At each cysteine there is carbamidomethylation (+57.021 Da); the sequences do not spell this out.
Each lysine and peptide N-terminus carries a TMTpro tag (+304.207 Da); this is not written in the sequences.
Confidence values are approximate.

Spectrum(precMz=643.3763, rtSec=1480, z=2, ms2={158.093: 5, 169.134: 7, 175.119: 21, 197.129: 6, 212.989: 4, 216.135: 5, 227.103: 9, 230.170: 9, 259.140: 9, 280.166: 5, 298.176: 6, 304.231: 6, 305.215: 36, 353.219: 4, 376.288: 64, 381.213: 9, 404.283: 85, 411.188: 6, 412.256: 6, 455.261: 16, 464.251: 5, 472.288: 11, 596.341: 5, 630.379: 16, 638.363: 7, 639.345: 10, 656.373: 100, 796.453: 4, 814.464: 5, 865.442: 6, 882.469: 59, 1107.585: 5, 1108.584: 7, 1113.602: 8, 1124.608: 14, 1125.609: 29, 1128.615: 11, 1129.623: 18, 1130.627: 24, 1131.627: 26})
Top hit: VPEPSPVTR 99%
Precursor mass error: +1.4 ppm
Matched intensity: 73%
Backbone bonds with an ion: 5 of 8
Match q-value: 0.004
Precursor neutral mass: 1284.738 Da
Peaks accounted for: 175.119 (y(1)), 472.288 (y(4)), 280.166 (y(5)++), 656.373 (y(6)), 882.469 (y(8)), 404.283 (b(1)), 630.379 (b(3)), 814.464 (b(5)), 158.093 (y(1)-NH3), 259.140 (y(2)-NH3), 455.261 (y(4)-NH3), 638.363 (y(6)-H2O), 639.345 (y(6)-NH3), 865.442 (y(8)-NH3), 796.453 (b(5)-H2O), 376.288 (a(1)), 169.134 (int PV-CO), 197.129 (int PV), 227.103 (int PE), 298.176 (int PVT), 381.213 (int PSPV), 411.188 (int PEPS), 305.215 (intact tag)

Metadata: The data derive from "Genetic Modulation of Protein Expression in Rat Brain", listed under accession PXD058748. Origin (species): Rattus norvegicus. Sample conditions: material: whole brain. Cleaved with trypsin. Measured on Orbitrap Fusion (HCD).